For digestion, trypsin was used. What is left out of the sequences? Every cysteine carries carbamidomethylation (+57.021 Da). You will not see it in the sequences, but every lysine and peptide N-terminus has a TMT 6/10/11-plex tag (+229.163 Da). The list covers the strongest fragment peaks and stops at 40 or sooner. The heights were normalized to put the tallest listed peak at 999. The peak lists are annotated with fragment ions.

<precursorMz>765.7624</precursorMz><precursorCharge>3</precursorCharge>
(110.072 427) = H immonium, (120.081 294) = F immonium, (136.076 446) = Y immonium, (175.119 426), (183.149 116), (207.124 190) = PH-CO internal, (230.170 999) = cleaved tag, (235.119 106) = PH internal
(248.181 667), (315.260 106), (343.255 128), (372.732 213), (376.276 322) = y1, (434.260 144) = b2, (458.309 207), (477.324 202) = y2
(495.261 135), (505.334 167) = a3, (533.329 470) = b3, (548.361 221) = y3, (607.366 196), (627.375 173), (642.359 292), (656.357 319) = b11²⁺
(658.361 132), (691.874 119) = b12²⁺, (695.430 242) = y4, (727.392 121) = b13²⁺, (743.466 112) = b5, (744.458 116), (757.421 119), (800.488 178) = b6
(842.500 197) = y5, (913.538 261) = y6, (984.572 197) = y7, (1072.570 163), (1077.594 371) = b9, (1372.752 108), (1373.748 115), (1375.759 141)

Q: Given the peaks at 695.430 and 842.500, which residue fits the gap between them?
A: They sit 147.070 apart, and that matches phenylalanine (F) (residue mass 147.068).

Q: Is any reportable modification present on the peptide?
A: None.

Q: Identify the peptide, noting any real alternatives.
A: FGVPLGYGGPHAAFFATK, probability 99%

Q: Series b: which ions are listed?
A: b2, b3, b5, b6, b9, b11, b12 and b13.